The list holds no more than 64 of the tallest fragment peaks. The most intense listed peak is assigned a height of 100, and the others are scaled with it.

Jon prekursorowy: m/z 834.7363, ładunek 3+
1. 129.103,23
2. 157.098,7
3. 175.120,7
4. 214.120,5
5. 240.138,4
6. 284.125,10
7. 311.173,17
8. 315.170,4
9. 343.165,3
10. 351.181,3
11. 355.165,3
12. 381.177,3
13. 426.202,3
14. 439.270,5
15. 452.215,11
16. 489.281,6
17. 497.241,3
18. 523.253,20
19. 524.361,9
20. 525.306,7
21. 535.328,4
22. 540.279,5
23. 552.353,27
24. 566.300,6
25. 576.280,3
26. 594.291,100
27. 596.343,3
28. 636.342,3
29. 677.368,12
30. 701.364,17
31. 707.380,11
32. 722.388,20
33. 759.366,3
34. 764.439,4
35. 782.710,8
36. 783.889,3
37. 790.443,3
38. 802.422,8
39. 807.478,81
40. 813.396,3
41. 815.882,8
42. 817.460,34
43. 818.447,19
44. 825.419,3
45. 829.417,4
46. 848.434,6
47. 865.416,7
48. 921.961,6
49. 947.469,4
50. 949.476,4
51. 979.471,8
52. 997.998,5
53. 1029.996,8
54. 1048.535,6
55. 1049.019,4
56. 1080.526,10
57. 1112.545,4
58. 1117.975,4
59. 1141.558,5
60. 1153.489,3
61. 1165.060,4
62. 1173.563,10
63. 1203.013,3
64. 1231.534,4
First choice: GVGETTDIVNKEM[Oxidation]YTFPDKADR
Confidence: 0.99
Competing matches: n/a
Modified residues: oxidation on M13 | Molecular formula: C107H168N28O39S | Calculated mass: 2501.1744 Da | Matched intensity: 26% | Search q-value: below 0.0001 | Protein match: Histidine--tRNA ligase (hisS, A0A8S0WYW9) | Taxon: Acididesulfobacillus acetoxydans | Order not fixed by the main ion series: G1-V2, N10-M13, P17-D18, K19-D21
Peak assignments:
175.120 y1
489.281 y4
701.364 y6
351.181 y6++
848.434 y7
949.476 y8
1112.545 y9
815.882 y13++
865.416 y14++
921.961 y15++
979.471 y16++
1029.996 y17++
1080.526 y18++
1173.563 y20++
782.710 y20+++
157.098 b2
214.120 b3
343.165 b4
783.889 y13-CH4SO++
997.998 y17-CH4SO++
1141.558 y20-CH4SO++
426.202 b5-H2O
129.103 a2
315.170 a4

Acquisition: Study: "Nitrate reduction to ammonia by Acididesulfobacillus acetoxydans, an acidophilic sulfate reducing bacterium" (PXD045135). Sample: Acididesulfobacillus acetoxydans. Experimental condition: strain: DSM 29876; material: cells; medium: anoxic basal medium with glycerol and yeast extract; time: mid-exponential phase; treatment: sulfate as electron acceptor (20 mM sulfate). Digestion was done with trypsin. Recorded with HCD fragmentation (instrument: Orbitrap Exploris 480).